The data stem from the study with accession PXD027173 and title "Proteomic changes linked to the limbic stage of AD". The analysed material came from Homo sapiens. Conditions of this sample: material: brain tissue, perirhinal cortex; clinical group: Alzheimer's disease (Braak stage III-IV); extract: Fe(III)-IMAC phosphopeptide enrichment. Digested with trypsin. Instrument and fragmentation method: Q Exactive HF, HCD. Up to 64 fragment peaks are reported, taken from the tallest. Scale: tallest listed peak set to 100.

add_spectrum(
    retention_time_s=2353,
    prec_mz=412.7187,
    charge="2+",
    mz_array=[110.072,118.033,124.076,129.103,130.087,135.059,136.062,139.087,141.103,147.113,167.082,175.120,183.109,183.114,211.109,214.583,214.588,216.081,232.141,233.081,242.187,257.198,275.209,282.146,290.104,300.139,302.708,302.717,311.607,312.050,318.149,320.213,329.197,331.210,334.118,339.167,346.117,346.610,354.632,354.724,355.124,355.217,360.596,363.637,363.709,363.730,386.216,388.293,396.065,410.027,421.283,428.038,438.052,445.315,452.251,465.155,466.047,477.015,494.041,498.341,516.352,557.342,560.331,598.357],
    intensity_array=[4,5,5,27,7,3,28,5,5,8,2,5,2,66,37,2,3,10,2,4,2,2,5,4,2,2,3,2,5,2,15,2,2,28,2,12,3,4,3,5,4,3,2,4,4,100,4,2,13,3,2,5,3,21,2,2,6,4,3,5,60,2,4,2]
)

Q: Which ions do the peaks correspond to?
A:
p-H3PO4^2	363.73
y5	516.35
b2-H3PO4	211.11
y1-H2O	129.10
y4	445.32
b4-H3PO4	339.17
y1	147.11
y1-NH3	130.09
y2	275.21
b3-H3PO4	282.15
internal-LK	242.19
y2-H2O	257.20
b5-H3PO4	452.25
y3	388.29

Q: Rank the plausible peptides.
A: [Acetyl]-S[Phospho]VAGLKK [almost certain, 99%]

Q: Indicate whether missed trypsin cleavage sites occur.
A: It contains 1, located after K6.